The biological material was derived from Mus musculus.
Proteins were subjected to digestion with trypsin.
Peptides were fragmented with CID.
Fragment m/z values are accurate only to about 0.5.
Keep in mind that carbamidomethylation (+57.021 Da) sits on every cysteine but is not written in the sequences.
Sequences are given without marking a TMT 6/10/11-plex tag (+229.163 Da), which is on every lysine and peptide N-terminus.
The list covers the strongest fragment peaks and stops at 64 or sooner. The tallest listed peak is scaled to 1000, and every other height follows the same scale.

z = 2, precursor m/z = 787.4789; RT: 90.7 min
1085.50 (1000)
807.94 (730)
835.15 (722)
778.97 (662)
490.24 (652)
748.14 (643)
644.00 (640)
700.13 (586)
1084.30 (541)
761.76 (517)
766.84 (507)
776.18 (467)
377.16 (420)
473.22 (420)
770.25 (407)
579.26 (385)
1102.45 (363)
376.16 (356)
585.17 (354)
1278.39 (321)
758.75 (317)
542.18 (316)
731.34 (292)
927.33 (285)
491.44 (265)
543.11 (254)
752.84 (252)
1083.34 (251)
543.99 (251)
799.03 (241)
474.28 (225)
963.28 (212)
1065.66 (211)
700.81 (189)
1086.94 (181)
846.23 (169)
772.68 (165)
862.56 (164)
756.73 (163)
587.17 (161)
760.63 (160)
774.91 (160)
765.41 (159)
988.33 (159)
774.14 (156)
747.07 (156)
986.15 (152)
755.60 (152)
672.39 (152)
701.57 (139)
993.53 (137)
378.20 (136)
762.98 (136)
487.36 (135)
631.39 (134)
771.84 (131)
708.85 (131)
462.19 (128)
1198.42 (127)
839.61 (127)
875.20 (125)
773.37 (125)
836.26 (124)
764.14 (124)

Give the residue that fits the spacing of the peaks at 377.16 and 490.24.
The spacing comes out at 113.08. That corresponds to leucine or isoleucine (L/I), residue mass 113.08.

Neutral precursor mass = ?
Take the m/z, subtract 1.00728, multiply what remains by 2, and you get 1572.943 Da.

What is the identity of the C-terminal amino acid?
Lysine, i.e. K.

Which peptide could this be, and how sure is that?
- FLPLTWNPK | 0.99

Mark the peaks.
376.16 -> y1; 377.16 -> b1; 378.20 -> b1 iso1; 462.19 -> a2; 473.22 -> y2; 490.24 -> b2; 491.44 -> b2 iso1; 587.17 -> y3 or b3; 672.39 -> a4; 773.37 -> y4

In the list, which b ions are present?
b1 and b2.